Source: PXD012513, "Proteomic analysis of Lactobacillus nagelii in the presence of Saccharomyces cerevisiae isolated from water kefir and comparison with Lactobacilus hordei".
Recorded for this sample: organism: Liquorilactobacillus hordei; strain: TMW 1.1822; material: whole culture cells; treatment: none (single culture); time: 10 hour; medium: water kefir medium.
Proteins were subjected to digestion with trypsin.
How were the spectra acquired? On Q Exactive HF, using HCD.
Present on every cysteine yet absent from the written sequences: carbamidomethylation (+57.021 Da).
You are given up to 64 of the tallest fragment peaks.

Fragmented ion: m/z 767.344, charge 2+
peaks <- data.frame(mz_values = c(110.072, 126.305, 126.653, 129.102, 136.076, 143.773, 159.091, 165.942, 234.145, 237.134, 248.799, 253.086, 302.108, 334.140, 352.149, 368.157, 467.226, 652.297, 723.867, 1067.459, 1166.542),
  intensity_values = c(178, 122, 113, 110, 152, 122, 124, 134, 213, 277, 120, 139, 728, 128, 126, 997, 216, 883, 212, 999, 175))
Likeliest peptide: TEHVSENESTWSK
Est. probability: 0.90
Mods: none | Elemental formula: C64H96N18O26 | Calculated monoisotopic mass: 1532.6743 Da | Bond coverage: 4 of 12 | Source protein: Chromosome replication initiation protein (BSQ49_07905, A0A3S6QV89) | Measured neutral mass: 1532.673 Da | Residues whose order the peaks leave open: T1-E2, S5-W11, S12-K13
Labelled peaks:
110.072	imm(H)
129.102	y1-H2O
159.091	imm(W)
234.145	y2
237.134	int. HV
368.157	b3
467.226	b4
652.297	y11++
1067.459	y9
1166.542	y10